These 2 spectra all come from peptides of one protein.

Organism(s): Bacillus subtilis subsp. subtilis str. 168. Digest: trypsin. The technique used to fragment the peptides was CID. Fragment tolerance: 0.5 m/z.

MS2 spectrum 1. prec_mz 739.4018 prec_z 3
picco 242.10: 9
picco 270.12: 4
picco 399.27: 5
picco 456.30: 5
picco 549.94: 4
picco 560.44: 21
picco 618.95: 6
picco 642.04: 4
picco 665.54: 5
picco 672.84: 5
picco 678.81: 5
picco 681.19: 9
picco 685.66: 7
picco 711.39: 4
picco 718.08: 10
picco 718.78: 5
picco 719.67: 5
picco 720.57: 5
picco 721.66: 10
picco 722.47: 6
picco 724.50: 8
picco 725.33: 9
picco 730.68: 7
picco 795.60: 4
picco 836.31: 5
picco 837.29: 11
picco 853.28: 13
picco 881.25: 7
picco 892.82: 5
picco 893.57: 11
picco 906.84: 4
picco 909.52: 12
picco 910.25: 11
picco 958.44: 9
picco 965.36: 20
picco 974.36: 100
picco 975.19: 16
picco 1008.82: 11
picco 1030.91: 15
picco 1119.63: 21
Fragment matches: [(242.10, "a2"), (270.12, "b2"), (399.27, "b3"), (456.30, "y4"), (681.19, "y11++"), (720.57, "y6"), (795.60, "y13++"), (837.29, "b7-H2O"), (853.28, "y14++"), (881.25, "b14++"), (909.52, "y15++"), (974.36, "y16++"), (1030.91, "y17++")]
Top hit: [Carbamidomethyl]-VLELDEVHIYDLYTPLVK (confidence 85%)

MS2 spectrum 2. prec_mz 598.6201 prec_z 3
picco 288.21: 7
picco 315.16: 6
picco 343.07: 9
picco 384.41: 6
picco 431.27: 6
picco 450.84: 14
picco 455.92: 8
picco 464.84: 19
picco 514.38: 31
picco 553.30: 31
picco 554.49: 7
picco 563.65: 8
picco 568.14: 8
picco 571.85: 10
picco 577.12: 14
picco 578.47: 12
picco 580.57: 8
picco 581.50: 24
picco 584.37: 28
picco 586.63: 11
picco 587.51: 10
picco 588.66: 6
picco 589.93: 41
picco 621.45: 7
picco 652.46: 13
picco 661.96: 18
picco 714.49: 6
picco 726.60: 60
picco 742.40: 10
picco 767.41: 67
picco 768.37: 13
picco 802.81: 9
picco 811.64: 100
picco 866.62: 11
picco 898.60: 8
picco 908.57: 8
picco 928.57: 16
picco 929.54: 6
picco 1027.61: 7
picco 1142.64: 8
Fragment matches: [(315.16, "a3"), (343.07, "b3"), (384.41, "y6++"), (455.92, "b7-H2O++"), (464.84, "b7++"), (514.38, "b8++"), (553.30, "y4"), (554.49, "y4 iso1"), (571.85, "b9++"), (621.45, "b10++"), (652.46, "y5"), (661.96, "y10++"), (714.49, "a6"), (726.60, "y11++"), (742.40, "b6"), (767.41, "y6"), (768.37, "y6 iso1"), (811.64, "y13++"), (866.62, "y7"), (928.57, "b7"), (929.54, "b7 iso1"), (1027.61, "b8"), (1142.64, "b9")]
Top hit: [Carbamyl]-EGLENRWVDVYENK (confidence 90%)

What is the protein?
Oligopeptidase PepF (pepF, O31605).

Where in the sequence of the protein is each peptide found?
VLELDEVHIYDLYTPLVK (360-377), EGLENRWVDVYENK (409-422).

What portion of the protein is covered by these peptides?
5% (32 of 670 residues).